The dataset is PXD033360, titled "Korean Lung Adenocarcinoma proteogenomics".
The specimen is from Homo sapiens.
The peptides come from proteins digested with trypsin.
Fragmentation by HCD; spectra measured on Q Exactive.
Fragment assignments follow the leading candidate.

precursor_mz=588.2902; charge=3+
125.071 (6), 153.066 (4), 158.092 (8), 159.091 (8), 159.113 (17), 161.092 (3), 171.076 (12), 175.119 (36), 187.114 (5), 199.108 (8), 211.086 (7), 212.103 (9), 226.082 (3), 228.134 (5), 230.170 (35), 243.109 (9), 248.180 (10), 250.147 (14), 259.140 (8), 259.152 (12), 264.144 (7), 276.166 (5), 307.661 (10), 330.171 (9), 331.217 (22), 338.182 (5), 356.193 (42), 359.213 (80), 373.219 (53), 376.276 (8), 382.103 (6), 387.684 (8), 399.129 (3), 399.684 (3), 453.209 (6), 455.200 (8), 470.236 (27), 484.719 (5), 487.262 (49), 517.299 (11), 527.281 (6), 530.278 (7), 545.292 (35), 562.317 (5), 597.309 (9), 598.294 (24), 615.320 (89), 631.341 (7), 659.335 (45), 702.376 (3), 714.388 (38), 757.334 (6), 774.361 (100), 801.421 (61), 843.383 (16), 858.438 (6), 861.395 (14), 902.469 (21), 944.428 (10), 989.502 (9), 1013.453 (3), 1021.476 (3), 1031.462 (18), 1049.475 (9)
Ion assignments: y1-NH3 (158.09), imm. W (159.09), y1 (175.12), y3(2+) (187.11), internal-PT (199.11), internal-NP (212.10), internal-VQ (228.13), cleaved tag (230.17), internal-QN (243.11), y2-NH3 (259.14), y2 (276.17), a1 (331.22), y3-NH3 (356.19), b1 (359.21), y3 (373.22), y4-NH3 (470.24), y4 (487.26), a2 (517.30), b2-H2O (527.28), b2 (545.29), y5-H2O (597.31), y5-NH3 (598.29), y5 (615.32), a3 (631.34), b3 (659.34), y6 (714.39), b4-NH3 (757.33), b4 (774.36), y7 (801.42), b5-H2O (843.38), b5 (861.40), y8 (902.47), b6-H2O (944.43), y9 (989.50), a7 (1021.48), b7-H2O (1031.46), b7 (1049.48)
Ranked matches:
  [+229.1629]-EWNDSTSVQNPTR | 99%
Modified residues: a TMT 6/10/11-plex tag on the N-terminus | Formula: C71[13C]4H116N21[15N]O27 | Error: +0.2 ppm | Matched intensity: 83% | From protein: Deoxynucleoside triphosphate triphosphohydrolase SAMHD1 (SAMHD1, Q9Y3Z3) | Residues: 597-609 | Protein's organism: Homo sapiens | Measured neutral mass: 1761.849 Da